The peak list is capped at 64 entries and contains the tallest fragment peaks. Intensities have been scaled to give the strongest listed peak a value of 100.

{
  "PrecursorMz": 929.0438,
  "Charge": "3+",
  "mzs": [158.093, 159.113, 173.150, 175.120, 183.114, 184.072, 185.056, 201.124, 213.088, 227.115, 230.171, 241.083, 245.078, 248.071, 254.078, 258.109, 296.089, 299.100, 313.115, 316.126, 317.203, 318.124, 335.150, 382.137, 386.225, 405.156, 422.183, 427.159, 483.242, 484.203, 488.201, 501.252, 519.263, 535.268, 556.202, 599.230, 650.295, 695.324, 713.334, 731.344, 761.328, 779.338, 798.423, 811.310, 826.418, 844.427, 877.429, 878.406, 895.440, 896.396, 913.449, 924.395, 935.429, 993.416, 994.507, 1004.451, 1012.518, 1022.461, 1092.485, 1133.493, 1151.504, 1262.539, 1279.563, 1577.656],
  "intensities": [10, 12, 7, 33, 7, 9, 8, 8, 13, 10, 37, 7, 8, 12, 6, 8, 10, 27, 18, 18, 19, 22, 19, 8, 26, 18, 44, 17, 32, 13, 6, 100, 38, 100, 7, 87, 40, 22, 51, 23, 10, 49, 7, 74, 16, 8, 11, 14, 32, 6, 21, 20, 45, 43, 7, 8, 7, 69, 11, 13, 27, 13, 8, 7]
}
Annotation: 158.09 -> y1-NH3; 175.12 -> y1; 183.11 -> int(LS-H2O); 201.12 -> int(LS); 213.09 -> int(DP); 230.17 -> cleaved tag; 245.08 -> int(ED); 248.07 -> int(SC[+57.0215]); 258.11 -> int(QE); 317.20 -> b1; 318.12 -> y2-NH3; 335.15 -> y2; 386.23 -> b2-H3PO4; 405.16 -> y3-NH3; 422.18 -> y3; 484.20 -> b2; 501.25 -> b3-H3PO4; 535.27 -> y4; 599.23 -> b3; 650.30 -> y5; 713.33 -> b5-H3PO4; 761.33 -> y6-H2O; 779.34 -> y6; 811.31 -> b5; 826.42 -> b6-H3PO4; 878.41 -> y7; 896.40 -> a6; 913.45 -> b7-H3PO4; 924.40 -> b6; 935.43 -> y8; 993.42 -> b7-H2O; 1004.45 -> y9-H2O; 1012.52 -> b8-H3PO4; 1022.46 -> y9; 1092.49 -> b8-H2O; 1133.49 -> y10-H2O; 1151.50 -> y10; 1262.54 -> y11-NH3; 1279.56 -> y11; 1577.66 -> y14-H3PO4
Possible identities:
* [+229.1629]-SS[+79.9663]DPDLSVNS[+79.9663]DQESGVEDLSC[+57.0215]R [highly likely, 90%]
* [+229.1629]-SS[+79.9663]DPDLS[+79.9663]VNSDQESGVEDLSC[+57.0215]R [less likely, 5%]
Localization is not certain.
Modified residues: a TMT 6/10/11-plex tag on the N-terminus, phosphorylation on S2, phosphorylation on S10 and carbamidomethylation on C21
Precursor mass error: +2.1 ppm
Matched intensity: 76%
Bond coverage: 16 of 21
Measured neutral mass: 2784.110 Da
Order taken from the database: P4-D5, S7-D11

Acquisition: organism=Mus musculus.